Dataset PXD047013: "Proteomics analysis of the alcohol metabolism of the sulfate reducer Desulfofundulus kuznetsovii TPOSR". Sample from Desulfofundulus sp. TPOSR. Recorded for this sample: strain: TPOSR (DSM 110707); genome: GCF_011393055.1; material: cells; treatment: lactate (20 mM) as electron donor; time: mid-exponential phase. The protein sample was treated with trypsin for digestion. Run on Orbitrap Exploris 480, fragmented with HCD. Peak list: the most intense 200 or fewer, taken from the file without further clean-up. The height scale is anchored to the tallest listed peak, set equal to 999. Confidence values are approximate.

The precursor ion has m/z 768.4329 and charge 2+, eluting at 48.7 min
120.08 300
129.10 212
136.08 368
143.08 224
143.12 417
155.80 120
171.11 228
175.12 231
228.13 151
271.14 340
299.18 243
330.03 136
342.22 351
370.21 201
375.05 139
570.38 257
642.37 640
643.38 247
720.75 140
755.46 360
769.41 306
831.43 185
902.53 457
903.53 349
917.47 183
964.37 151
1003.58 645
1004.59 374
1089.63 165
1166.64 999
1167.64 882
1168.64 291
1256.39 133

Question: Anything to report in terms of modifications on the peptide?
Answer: No, none.

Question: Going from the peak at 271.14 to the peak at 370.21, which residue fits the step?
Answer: Gap of 99.07 observed, consistent with residue mass 99.07 for valine (V).

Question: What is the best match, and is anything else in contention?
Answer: AAAGVYTFLPLAWR [0.90]

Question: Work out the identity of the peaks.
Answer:
- y1, 175.12
- y5, 642.37
- y6, 755.46
- y7, 902.53
- y8, 1003.58
- y9, 1166.64
- b2, 143.08
- b4, 271.14
- b5, 370.21
- a5, 342.22
- AGV internal, 228.13
- immonium F, 120.08
- immonium Y, 136.08
- y5 M+1, 643.38
- y7 M+1, 903.53
- y8 M+1, 1004.59
- y9 M+1, 1167.64
- y9 M+2, 1168.64

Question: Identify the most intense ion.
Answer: The identity of the m/z 1166.64 peak is y9: the last 9 residues (YTFLPLAWR), charge 1+.

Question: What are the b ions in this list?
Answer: b2, b4 and b5.

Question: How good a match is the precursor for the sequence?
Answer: Error +14.1 ppm vs. calculated m/z 768.4221.

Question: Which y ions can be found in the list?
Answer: y1, y5, y6, y7, y8 and y9.